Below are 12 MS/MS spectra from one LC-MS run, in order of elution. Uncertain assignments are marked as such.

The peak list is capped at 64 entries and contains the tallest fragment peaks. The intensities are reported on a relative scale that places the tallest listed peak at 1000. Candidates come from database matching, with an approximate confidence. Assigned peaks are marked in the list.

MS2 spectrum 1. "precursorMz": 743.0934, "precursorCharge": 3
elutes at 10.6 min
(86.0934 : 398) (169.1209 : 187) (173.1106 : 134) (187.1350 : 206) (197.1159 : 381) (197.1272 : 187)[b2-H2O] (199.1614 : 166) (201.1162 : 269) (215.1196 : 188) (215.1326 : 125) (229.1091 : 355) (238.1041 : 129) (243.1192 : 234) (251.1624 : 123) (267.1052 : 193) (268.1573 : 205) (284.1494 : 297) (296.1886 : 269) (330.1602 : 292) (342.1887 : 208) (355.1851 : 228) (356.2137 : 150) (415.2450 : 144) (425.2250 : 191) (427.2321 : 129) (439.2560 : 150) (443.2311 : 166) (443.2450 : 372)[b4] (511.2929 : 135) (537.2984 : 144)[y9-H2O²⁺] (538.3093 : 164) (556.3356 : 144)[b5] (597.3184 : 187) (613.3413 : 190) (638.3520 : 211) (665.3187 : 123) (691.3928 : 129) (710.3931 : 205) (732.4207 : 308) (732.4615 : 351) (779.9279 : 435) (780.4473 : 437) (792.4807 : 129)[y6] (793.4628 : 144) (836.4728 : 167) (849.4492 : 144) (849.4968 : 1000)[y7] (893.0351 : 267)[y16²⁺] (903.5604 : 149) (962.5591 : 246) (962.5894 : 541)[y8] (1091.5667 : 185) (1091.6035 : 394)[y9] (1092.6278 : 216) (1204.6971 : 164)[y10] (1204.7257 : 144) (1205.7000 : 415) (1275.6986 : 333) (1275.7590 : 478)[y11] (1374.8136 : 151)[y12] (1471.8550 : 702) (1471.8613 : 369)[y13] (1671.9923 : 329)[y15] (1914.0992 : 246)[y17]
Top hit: ITVELISPVALELGTK(cam)FAIR
Confidence: 65%

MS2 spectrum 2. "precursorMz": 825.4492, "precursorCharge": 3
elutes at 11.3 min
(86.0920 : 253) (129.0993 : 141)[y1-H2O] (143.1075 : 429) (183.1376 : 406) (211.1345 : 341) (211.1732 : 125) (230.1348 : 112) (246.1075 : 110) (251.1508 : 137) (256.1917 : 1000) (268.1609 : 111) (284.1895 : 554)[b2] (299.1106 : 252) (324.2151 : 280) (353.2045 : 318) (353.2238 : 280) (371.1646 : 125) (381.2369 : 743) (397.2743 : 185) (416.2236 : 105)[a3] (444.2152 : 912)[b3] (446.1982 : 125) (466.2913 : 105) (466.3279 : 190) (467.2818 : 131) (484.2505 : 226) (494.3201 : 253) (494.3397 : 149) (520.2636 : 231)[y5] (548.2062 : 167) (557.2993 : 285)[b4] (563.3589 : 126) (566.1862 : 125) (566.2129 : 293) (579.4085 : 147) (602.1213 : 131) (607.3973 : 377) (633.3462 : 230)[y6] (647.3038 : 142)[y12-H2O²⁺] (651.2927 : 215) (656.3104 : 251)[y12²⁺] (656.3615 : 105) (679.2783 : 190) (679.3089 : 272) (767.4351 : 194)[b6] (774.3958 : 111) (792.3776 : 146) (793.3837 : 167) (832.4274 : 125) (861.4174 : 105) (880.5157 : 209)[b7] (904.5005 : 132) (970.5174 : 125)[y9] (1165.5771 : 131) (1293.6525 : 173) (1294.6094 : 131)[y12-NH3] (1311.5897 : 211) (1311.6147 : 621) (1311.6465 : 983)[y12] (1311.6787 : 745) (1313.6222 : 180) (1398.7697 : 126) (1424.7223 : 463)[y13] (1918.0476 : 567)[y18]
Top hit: (cam)-ILC(cam)LPLIGIIPEDSHIISATNK
Confidence: 40%

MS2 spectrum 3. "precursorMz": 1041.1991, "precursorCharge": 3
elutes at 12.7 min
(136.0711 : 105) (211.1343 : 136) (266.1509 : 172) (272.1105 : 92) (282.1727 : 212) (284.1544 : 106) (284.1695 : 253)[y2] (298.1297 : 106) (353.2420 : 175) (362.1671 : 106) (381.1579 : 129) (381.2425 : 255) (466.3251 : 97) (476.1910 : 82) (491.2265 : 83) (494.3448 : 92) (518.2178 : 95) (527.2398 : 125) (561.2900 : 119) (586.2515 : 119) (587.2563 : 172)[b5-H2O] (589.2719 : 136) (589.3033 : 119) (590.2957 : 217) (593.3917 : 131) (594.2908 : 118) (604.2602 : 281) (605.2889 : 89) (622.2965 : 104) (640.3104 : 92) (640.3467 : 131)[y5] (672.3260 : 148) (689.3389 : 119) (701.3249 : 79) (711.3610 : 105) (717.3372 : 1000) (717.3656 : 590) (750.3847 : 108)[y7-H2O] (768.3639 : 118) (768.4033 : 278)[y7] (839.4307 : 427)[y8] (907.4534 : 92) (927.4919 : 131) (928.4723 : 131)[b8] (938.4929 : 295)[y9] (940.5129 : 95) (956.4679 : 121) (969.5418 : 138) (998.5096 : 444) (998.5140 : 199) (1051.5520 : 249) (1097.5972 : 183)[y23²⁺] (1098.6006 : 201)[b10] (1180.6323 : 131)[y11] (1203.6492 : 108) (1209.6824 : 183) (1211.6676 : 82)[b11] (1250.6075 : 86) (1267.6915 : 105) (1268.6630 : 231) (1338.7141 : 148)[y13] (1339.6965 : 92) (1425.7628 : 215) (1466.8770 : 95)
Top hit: (cam)-APYTDLPIAVLVNGGSASASEIVAGALQDHK
Confidence: 30%
Other possibilities: APYTD(cam)LPIAVLVNGGSASASEIVAGALQDHK (prob. 5%)
Positional isomers that this scan does not fully resolve.

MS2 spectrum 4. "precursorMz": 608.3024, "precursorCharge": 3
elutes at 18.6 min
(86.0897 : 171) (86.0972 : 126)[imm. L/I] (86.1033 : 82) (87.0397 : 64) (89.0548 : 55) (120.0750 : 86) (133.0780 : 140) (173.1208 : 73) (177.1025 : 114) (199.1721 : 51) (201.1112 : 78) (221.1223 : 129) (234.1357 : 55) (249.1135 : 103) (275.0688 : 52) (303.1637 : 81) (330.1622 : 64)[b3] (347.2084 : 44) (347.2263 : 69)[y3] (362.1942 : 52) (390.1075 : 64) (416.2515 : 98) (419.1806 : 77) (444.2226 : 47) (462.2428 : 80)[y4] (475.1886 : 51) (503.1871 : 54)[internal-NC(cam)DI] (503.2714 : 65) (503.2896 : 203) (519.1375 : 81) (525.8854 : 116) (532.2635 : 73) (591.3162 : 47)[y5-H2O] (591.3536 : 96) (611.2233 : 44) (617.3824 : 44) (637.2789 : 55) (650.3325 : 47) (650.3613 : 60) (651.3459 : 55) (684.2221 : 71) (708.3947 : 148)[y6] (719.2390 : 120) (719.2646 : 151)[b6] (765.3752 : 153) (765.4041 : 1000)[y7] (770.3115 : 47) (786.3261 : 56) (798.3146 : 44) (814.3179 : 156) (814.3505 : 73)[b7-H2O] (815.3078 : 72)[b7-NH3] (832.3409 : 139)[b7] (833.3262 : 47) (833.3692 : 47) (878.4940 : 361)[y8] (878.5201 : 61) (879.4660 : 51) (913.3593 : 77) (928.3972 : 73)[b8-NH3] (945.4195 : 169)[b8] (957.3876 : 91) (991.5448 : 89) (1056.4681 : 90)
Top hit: SLENC(cam)DIILGVFDLSK
Confidence: 45%
Other possibilities: SLENC(cam)DLILGVFDLSK (prob. 45%)
Mass alone cannot separate the I and L versions.

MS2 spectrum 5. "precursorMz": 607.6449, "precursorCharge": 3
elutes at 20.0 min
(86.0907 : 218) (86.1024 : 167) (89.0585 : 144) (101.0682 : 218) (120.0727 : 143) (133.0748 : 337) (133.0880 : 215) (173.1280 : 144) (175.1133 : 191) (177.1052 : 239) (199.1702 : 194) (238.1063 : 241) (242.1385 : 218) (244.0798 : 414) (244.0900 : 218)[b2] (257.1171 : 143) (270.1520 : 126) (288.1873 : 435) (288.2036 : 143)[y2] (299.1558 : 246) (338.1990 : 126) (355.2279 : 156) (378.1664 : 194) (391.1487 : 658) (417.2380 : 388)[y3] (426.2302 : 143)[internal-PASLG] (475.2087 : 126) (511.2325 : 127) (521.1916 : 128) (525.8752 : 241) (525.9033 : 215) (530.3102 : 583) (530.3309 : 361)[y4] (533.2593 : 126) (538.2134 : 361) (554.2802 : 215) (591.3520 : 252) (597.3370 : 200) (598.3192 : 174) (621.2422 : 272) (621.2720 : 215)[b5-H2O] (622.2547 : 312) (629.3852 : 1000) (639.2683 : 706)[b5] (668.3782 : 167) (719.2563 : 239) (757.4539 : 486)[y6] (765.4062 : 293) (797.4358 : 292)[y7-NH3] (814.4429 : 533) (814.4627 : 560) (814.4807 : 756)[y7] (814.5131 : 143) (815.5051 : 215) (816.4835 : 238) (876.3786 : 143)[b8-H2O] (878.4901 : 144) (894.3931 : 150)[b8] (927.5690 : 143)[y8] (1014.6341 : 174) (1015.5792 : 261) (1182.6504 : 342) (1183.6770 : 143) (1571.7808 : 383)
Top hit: (cam)-ADFFTPASLGQVLEIR
Confidence: 45%
Other possibilities: AD(cam)FFTPASLGQVLEIR (prob. 20%)
Positional isomers that this scan does not fully resolve.

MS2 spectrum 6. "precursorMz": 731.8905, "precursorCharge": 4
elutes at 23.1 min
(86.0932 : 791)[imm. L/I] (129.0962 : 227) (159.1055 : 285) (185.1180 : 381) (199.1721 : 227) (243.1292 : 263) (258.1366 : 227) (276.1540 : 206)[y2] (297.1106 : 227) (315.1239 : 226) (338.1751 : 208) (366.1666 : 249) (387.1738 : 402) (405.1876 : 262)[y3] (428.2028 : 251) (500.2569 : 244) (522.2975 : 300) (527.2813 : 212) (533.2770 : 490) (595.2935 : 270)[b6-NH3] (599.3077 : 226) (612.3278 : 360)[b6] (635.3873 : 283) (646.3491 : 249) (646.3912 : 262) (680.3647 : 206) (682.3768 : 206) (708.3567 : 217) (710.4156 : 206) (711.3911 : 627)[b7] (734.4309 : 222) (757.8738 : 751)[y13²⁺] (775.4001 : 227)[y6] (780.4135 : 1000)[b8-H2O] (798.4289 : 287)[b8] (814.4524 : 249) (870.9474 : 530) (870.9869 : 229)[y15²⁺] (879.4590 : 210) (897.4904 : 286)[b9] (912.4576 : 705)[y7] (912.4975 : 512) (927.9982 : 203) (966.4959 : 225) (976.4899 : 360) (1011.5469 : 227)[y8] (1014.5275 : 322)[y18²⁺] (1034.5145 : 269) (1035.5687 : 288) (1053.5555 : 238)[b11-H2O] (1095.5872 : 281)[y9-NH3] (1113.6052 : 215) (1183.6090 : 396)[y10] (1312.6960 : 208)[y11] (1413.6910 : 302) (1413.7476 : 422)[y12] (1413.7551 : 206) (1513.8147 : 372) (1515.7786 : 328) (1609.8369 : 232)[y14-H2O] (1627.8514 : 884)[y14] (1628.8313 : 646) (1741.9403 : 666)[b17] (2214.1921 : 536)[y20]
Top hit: IALQN(deam)AVSVSSLLLTTEATVHEIKEEK
Confidence: 55%
Other possibilities: IALQ(deam)NAVSVSSLLLTTEATVHEIKEEK (prob. 30%)
Positional isomers that this scan does not fully resolve.
Taxon: Helicobacter pylori

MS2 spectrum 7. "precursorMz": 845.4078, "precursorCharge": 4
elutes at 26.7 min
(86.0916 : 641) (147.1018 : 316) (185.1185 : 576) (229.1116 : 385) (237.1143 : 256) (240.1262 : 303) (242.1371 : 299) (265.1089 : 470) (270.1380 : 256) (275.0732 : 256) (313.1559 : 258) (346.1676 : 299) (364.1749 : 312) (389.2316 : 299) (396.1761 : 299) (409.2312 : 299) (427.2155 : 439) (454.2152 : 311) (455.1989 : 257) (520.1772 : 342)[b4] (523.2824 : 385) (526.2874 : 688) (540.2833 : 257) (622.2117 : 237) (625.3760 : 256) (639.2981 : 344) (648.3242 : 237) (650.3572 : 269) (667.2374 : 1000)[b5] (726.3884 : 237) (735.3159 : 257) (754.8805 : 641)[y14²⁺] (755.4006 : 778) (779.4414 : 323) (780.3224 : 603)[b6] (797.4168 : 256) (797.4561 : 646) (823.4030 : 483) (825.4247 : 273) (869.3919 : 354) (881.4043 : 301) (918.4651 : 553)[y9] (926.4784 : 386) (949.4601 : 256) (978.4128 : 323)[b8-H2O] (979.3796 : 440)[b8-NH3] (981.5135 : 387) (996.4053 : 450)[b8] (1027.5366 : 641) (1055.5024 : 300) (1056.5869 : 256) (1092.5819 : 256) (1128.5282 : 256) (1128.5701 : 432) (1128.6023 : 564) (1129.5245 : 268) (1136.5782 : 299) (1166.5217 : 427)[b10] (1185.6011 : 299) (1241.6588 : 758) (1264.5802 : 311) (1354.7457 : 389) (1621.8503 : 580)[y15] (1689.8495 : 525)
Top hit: (cam)-STC(cam)NFLESLGVEVTYLPINEHGSITADQVK
Confidence: 40%

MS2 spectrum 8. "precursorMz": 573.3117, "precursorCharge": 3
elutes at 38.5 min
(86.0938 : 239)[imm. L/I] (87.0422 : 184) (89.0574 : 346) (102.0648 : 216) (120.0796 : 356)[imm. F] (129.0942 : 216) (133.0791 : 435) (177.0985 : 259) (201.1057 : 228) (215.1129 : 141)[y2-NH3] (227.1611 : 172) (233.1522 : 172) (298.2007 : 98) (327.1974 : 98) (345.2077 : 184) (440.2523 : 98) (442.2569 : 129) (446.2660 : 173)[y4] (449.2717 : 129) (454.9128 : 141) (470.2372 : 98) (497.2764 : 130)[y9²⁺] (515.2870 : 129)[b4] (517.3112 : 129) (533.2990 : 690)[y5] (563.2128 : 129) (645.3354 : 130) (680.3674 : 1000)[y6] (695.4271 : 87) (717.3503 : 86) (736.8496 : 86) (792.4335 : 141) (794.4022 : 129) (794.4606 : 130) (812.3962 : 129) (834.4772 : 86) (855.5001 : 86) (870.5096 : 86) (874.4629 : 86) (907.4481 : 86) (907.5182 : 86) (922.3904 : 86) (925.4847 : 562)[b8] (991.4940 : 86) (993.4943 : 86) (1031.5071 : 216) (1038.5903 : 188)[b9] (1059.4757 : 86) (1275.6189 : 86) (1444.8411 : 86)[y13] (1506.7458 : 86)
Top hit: (cam)-DTKLPLEALFSTLGR
Confidence: 20%
Other possibilities: DTKLPLE(cam)ALFSTLGR (prob. 20%); DTK(cam)LPLEALFSTLGR (prob. 10%); D(cam)TKLPLEALFSTLGR (prob. 10%)
Positional isomers that this scan does not fully resolve.

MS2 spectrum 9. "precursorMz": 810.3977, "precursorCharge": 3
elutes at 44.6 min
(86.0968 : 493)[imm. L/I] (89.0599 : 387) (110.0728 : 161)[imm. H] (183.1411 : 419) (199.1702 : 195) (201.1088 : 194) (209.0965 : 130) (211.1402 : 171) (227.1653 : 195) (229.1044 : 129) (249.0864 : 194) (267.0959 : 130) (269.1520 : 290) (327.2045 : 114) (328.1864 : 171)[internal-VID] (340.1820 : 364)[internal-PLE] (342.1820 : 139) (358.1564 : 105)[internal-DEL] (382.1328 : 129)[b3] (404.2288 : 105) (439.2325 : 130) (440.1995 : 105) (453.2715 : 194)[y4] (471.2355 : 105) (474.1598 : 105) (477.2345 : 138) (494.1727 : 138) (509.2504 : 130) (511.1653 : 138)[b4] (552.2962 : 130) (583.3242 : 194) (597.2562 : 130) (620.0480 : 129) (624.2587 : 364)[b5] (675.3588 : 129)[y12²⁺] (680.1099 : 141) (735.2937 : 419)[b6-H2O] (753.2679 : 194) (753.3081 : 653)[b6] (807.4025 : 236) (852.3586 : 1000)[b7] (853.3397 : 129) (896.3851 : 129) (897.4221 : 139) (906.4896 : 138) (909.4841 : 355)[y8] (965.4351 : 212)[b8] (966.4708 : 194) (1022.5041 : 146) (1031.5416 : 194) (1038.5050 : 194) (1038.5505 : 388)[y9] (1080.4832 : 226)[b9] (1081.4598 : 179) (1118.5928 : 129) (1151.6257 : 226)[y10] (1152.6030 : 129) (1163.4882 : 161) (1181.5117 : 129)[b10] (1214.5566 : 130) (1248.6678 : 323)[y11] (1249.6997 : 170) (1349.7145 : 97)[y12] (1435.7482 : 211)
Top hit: EHDELEVIDTPLEVDLEIAHL
Confidence: 90%
Molecular formula: C107H169N25O39
Backbone bonds with an ion: 12 of 20
Order taken from the database: E1-D3, V14-E17, I18-L21

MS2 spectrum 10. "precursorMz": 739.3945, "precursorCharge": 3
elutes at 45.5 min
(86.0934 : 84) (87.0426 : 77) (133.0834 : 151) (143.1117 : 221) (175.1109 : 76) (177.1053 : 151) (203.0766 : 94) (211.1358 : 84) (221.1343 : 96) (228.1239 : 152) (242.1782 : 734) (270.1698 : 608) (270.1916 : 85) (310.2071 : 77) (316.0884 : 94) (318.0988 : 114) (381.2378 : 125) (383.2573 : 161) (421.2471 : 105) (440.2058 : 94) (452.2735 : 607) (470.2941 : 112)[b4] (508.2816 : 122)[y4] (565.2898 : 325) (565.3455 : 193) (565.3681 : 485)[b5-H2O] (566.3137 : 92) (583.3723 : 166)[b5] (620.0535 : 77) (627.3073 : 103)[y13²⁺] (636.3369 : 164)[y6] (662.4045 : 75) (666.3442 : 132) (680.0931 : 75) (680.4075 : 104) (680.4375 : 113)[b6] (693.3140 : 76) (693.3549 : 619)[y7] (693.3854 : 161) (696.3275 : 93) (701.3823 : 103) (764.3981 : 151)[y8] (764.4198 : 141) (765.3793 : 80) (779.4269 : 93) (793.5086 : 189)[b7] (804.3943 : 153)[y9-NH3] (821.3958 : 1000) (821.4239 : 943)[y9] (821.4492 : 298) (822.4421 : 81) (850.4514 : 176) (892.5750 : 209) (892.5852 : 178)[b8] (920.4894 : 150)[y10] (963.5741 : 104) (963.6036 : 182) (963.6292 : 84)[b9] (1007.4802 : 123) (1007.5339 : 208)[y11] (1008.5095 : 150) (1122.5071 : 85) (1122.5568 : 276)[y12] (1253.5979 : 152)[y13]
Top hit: (cam)-LVLSLPLVAMDSVGAGAGSFVR
Confidence: 75%

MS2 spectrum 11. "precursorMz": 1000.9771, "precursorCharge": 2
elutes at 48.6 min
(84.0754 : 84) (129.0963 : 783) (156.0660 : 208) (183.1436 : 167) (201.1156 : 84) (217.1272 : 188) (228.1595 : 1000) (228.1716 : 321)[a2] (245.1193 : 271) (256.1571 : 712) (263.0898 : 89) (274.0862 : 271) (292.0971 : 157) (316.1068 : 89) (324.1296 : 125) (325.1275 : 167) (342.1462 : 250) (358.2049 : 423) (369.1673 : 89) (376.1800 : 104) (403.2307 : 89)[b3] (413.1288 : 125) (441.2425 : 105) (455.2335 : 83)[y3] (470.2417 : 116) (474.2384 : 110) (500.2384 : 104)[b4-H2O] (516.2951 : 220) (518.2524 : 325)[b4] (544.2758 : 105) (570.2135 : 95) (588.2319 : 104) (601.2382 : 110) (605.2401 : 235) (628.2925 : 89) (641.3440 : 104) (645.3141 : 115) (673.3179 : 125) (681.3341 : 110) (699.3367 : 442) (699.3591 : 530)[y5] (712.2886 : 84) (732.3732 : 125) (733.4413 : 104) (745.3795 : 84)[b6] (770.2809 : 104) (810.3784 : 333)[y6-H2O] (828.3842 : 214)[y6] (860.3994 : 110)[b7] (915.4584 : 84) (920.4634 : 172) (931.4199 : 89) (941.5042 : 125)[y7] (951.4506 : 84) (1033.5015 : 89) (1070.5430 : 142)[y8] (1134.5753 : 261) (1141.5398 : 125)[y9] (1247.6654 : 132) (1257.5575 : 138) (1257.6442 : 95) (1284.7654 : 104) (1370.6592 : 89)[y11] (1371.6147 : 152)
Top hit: (cam)-VVFDLNDAEIEPFLWH
Confidence: 65%

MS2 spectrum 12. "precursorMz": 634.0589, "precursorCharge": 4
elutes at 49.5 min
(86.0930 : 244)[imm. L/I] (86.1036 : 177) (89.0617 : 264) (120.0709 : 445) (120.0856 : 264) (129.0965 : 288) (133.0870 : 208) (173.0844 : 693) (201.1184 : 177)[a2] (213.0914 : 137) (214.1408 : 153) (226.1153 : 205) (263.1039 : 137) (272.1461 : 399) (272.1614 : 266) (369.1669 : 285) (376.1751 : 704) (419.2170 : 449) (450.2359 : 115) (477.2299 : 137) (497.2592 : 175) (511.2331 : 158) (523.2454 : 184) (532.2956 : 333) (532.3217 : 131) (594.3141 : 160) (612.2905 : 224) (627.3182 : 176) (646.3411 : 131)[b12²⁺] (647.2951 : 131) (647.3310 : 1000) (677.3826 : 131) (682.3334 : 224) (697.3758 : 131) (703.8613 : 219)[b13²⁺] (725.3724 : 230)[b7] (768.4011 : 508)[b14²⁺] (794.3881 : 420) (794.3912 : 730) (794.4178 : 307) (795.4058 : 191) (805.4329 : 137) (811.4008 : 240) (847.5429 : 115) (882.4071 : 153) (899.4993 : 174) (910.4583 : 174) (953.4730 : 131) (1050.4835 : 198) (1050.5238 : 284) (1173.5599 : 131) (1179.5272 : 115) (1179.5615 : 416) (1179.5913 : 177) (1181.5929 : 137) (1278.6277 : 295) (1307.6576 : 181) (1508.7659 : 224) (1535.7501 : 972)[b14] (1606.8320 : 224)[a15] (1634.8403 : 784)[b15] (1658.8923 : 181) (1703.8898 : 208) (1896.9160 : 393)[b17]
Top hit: IDKPAAEPDRVVDEVFDLFVAMG
Confidence: 35%

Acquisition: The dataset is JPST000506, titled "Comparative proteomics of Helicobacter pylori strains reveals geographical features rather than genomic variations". The sample: organism: Helicobacter pylori. Proteins were digested with trypsin.